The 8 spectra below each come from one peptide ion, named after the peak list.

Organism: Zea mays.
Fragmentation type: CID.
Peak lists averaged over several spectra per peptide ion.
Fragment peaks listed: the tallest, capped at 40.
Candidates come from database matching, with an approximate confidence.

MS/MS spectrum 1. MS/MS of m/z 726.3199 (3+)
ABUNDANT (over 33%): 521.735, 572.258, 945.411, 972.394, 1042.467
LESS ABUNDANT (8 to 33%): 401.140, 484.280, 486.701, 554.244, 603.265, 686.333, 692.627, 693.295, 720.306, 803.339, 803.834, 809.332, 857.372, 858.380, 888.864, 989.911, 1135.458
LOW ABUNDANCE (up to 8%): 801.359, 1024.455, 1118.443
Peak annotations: 484.28 [y4+] | 686.33 [y6+ +SD] | 801.36 [y7+ +D] | 858.38 [y8+ +G] | 945.41 [y9+ +S] | 1042.47 [y10+ +P] | 521.74 [y10++] | 603.27 [y11++ +Y] | 803.34 [y15++] | 888.86 [y17++ +GN] | 989.91 [y19++ +TT] | 692.63 [y20+++ +P] | 572.26 [b6+] | 857.37 [b9+ +PGM] | 972.39 [b10+ +D] | 1135.46 [b11+ +Y] | 1024.46 [y10-H2O+] | 554.24 [b6-H2O+] | 720.31 [precursor-H2O+++] | 401.14 [internal PGMD] | 803.83 [y15++ iso1]
Top candidate: TPTTGNPGMDYPSGDSDHISK
How sure: 0.95
Other possibilities: none

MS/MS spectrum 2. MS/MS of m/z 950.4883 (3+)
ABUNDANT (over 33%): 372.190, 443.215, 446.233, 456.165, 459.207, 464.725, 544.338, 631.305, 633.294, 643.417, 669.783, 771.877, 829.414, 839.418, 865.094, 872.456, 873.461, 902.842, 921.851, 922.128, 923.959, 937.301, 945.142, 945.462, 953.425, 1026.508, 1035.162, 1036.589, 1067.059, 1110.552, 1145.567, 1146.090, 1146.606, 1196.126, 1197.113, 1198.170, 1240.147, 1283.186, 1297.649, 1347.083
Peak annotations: 544.34 [y5+] | 643.42 [y6+ +V] | 1145.57 [y20++] | 1196.13 [y21++ +T] | 372.19 [b4+] | 459.21 [b5+ +S] | 631.31 [b7+ +TA] | 771.88 [b15++]
Top candidate: SGLNSTASLFEGHQLC(cam)LDYLVGNLLK
How sure: 0.90
Other possibilities: none

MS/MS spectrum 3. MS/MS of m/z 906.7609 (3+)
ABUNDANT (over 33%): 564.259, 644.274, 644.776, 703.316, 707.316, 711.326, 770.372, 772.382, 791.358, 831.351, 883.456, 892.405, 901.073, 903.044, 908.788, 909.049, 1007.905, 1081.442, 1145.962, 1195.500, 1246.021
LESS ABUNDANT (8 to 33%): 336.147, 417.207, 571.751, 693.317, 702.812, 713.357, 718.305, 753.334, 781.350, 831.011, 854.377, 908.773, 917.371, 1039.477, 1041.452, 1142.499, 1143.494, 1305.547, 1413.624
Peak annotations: 713.36 [y5+] | 770.37 [y6+ +G] | 883.46 [y7+ +L] | 1041.45 [b8+] | 1142.50 [b9+ +T] | 571.75 [b9++] | 1305.55 [b10+ +Y] | 702.81 [b11++ +V] | 753.33 [b12++ +T] | 644.27 [b10-H2O++] | 644.78 [b10-NH3++] | 901.07 [precursor-NH3+++] | 703.32 [b11++ iso1] | 1143.49 [b9+ iso1]
Top candidate: RENYSYDITYVTNSELGFDYLR
How sure: 0.90
Other possibilities: none

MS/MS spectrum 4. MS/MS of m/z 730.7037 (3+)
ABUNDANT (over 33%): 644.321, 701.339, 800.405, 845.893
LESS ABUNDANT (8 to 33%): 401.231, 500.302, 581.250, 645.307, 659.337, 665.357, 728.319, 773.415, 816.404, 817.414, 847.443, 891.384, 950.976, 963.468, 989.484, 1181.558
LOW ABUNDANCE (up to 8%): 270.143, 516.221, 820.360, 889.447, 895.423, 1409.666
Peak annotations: 644.32 [y6+] | 701.34 [y7+ +G] | 800.41 [y8+ +V] | 963.47 [y9+ +Y] | 1181.56 [y11+ +AF] | 845.89 [y16++] | 895.42 [y17++ +V] | 401.23 [b4+] | 500.30 [b5+ +V] | 270.14 [b3-H2O+] | 581.25 [internal PGEPEA]
Top candidate: STVLVPGEPEAFYVGPPSSEK
How sure: 0.90
Other possibilities: none

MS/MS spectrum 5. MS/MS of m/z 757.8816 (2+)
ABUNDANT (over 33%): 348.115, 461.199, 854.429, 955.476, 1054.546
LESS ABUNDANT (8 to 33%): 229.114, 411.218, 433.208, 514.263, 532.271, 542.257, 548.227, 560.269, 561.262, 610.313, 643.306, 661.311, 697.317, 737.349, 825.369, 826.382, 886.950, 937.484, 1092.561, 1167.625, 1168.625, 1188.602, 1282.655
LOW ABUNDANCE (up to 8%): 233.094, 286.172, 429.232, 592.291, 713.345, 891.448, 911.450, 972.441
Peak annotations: 610.31 [y5+] | 854.43 [y7+ +PF] | 955.48 [y8+ +T] | 1054.55 [y9+ +V] | 1167.63 [y10+ +L] | 1282.66 [y11+ +D] | 233.09 [b2+ +TM] | 348.12 [b3+ +D] | 461.20 [b4+ +L] | 560.27 [b5+ +V] | 661.31 [b6+ +T] | 429.23 [y4-H2O+] | 592.29 [y5-H2O+] | 937.48 [y8-H2O+] | 542.26 [b5-H2O+] | 643.31 [b6-H2O+] | 433.21 [a4+] | 532.27 [a5+] | 229.11 [internal DL] | 1168.63 [y10+ iso1]
Top candidate: TMDLVTPFYNSVK
How sure: 0.99
Other possibilities: none

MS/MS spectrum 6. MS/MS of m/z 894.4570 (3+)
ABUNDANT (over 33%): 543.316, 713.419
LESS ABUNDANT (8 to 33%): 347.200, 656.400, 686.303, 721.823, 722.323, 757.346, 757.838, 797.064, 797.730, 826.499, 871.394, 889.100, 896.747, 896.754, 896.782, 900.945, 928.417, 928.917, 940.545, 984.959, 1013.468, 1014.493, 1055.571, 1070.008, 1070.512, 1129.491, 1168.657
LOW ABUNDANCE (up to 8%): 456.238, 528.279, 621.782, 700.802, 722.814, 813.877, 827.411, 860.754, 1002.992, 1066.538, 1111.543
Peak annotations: 347.20 [y3+ +TAR] | 543.32 [y5+ +PV] | 656.40 [y6+ +L] | 713.42 [y7+ +G] | 826.50 [y8+ +I] | 940.55 [y9+ +N] | 1055.57 [y10+ +D] | 1168.66 [y11+ +L] | 1129.49 [b10+] | 621.78 [b11++ +I] | 686.30 [b12++ +E] | 721.82 [b13++ +A] | 757.35 [b14++ +A] | 813.88 [b15++ +L] | 871.39 [b16++ +D] | 928.42 [b17++ +N] | 984.96 [b18++ +I] | 1013.47 [b19++ +G] | 1070.01 [b20++ +L] | 722.32 [b6-NH3+] | 456.24 [internal LDNI] | 757.84 [b14++ iso1] | 928.92 [b17++ iso1] | 1070.51 [b20++ iso1]
Top candidate: SLQHIC(cam)SSSEIEAALDNIGLPVTAR
How sure: 0.99
Other possibilities: none

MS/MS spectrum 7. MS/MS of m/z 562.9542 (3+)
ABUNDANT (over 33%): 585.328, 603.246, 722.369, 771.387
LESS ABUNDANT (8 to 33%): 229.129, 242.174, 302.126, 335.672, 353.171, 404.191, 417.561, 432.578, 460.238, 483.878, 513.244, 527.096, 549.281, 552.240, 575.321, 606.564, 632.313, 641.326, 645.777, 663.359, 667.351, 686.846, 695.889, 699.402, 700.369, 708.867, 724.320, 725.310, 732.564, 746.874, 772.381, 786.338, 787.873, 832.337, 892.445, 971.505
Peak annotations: 585.33 [y5+] | 771.39 [y7+ +AD] | 971.51 [y9+ +SL] | 603.25 [b5+] | 786.34 [b7-NH3+] | 772.38 [y7+ iso1]
Top candidate: TNLNC(cam)ISLADPNVQK
How sure: 0.90
Other possibilities: none

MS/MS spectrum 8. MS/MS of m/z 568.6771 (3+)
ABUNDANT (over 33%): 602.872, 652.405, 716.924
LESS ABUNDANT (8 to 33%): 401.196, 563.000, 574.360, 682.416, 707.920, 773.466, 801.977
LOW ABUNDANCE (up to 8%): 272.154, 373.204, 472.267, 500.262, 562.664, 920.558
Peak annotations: 682.42 [y6+] | 574.36 [y10++] | 602.87 [y11++ +G] | 652.41 [y12++ +V] | 716.92 [y13++ +E] | 773.47 [y14++ +L] | 801.98 [y15++ +G] | 272.15 [b3+ +TGL] | 401.20 [b4+ +E] | 500.26 [b5+ +V] | 920.56 [y8-NH3+] | 707.92 [y13-H2O++] | 373.20 [a4+] | 472.27 [a5+] | 562.66 [precursor-H2O+++] | 563.00 [precursor-H2O+++ iso1]
Top candidate: TGLEVGPIVRPPLLSR
How sure: 0.90
Other possibilities: none